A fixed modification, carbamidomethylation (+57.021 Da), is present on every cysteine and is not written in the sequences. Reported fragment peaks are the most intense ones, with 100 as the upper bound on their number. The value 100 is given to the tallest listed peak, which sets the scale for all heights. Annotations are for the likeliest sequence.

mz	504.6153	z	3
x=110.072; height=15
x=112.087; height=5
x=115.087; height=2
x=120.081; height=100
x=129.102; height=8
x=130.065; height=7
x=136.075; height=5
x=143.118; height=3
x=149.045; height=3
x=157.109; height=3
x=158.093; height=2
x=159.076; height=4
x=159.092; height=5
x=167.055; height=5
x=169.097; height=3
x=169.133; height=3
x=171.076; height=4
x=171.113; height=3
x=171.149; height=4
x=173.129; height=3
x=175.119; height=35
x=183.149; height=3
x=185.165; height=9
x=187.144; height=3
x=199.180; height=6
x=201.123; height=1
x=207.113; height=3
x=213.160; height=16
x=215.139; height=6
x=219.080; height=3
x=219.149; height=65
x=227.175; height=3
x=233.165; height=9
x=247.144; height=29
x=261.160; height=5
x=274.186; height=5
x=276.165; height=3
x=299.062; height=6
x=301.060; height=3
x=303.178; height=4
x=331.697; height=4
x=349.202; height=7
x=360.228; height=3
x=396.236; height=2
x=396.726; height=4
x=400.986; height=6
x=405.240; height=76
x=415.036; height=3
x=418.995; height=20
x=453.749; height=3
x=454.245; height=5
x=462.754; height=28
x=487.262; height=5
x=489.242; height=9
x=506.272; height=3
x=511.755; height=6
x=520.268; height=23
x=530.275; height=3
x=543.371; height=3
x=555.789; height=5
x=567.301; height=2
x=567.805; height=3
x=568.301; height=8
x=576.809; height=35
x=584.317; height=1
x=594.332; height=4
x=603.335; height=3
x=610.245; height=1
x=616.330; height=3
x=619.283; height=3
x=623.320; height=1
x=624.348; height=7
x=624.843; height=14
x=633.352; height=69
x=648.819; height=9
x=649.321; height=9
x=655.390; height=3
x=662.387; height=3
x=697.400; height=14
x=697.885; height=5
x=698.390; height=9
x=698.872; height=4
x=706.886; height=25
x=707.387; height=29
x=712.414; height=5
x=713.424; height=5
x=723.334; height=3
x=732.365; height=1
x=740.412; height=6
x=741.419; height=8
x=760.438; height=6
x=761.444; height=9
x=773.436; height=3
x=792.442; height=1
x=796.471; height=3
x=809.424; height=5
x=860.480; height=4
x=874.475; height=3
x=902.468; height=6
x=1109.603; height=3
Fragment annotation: 175.119 y1 +R, 543.371 y4 +IVR, 405.240 y6++ +HE, 462.754 y7++ +D, 520.268 y8++ +D, 576.809 y9++ +L, 633.352 y10++ +L, 706.886 y11++ +F, 247.144 b2 +VF, 360.228 b3 +L, 157.109 y1-H2O, 158.093 y1-NH3, 655.390 y5-NH3, 792.442 y6-NH3, 396.236 y6-H2O++, 396.726 y6-NH3++, 453.749 y7-H2O++, 454.245 y7-NH3++, 511.755 y8-NH3++, 567.805 y9-H2O++, 568.301 y9-NH3++, 624.348 y10-H2O++, 624.843 y10-NH3++, 697.885 y11-H2O++, 219.149 a2, 185.165 int(IV-CO), 199.180 int(LL-CO), 213.160 int(IV), 227.175 int(LL), 233.165 int(FL-CO), 261.160 int(FL), 110.072 imm. H, 112.087 imm. R-NH3, 120.081 imm. F, 707.387 y11++ iso1
Candidate: VFLLDDHEIVRR
How sure: secure
PTMs: none
Elemental formula: C68H110N20O19
Precursor error: -1.0 ppm
Matched intensity: 69%
Backbone bonds with an ion: 8 of 11
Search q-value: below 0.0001
Protein match: Two-component system response regulator (FRAAL3783, Q0RJ86)
Position in protein: 6-17
Organism: Frankia alni
Order not fixed by the main ion series: H7-E8, I9-R11

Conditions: The analysed material came from Frankia alni ACN14a. Recorded for this sample: strain: ACN14a. For digestion, trypsin was used. Instrument for these spectra: Q Exactive.